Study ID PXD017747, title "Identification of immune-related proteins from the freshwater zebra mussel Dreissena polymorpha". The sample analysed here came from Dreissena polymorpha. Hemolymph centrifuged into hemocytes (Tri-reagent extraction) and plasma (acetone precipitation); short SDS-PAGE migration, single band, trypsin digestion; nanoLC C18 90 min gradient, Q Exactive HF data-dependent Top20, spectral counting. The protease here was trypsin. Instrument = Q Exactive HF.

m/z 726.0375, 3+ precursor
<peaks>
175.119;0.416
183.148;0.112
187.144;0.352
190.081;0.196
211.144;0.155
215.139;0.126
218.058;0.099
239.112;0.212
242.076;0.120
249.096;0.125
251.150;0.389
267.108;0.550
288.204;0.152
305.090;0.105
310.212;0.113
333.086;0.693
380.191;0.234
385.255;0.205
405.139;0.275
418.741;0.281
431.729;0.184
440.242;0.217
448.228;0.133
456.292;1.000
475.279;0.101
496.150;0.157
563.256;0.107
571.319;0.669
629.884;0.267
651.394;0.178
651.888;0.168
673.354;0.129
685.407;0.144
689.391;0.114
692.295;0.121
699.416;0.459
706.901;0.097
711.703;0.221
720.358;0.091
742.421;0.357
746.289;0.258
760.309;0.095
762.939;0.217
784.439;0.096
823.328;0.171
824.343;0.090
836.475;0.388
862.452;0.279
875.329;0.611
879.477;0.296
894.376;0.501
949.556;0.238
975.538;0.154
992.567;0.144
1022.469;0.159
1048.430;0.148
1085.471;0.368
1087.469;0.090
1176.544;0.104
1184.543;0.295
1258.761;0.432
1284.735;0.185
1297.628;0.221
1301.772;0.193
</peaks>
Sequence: DGC[+57.0215]YLHEPLVLHK[+43.0058]DAPLR 0.90
Precursor error: +0.5 ppm
Bond coverage: 14 of 17
Protein's organism: Dreissena polymorpha
Precursor neutral mass: 2175.091 Da
Annotated peaks:
ion	m/z
y1	175.119
int PL-28	183.148
int PL	211.144
int GC[+57.0215]	218.058
int HE-28	239.112
int HE-18	249.096
int LH	251.150
int HE	267.108
y2	288.204
a3	305.090
int PLV	310.212
b3	333.086
int LHE	380.191
y3	385.255
y7-17^2	431.729
y7^2	440.242
y4	456.292
b4	496.150
y5	571.319
y11^2	651.394
y12-18^2	706.901
precursor-17^3	720.358
y6	742.421
b6	746.289
y13^2	784.439
y7-17	862.452
b7	875.329
y7	879.477
y8-17	975.538
y8	992.567
b9	1085.471
b10	1184.543
y11-17	1284.735
b11	1297.628
y11	1301.772